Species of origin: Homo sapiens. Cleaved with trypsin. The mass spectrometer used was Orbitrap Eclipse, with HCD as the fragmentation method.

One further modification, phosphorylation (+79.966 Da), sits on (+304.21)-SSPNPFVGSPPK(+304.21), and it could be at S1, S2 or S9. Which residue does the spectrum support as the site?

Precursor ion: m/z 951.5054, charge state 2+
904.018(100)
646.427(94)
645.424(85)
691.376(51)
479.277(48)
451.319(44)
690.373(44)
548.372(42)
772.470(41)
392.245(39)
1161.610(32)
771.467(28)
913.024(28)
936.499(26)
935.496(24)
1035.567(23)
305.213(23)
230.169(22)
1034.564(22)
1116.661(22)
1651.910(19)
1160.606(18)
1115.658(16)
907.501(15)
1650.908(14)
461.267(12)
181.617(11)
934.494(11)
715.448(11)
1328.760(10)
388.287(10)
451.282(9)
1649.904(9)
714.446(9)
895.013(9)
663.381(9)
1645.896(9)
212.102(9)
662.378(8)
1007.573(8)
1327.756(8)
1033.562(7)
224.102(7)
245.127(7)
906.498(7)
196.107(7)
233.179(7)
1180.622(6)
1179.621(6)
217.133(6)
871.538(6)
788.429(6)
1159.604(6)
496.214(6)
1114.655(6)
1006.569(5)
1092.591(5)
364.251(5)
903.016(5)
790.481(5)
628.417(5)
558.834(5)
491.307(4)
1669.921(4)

Assigned site S9: (+304.21)-SSPNPFVGS(+79.97)PPK(+304.21). b2 at 479.277, b4 at 690.373 and b6 at 934.494 will fit S9 but will not fit S2. Evidence: b1 at 392.245, b2 at 479.277 and b4 at 690.373. Fits S9. Does not fit S1.

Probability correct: 0.99
Fragment assignments:
* 451.319 = y1 +K(+304.21)
* 548.372 = y2 +P
* 645.424 = y3 +P
* 392.245 = b1 +(+304.21)-S
* 479.277 = b2 +S
* 690.373 = b4 +PN
* 934.494 = b6 +PF
* 1033.562 = b7 +V
* 714.446 = y4-98
* 771.467 = y5-98
* 1114.655 = y8-98
* 663.381 = y10-98^2+
* 461.267 = b2-18
* 1159.604 = b9-98
* 364.251 = a1
* 451.282 = a2
* 662.378 = a4
* 906.498 = a6
* 305.213 = tag ion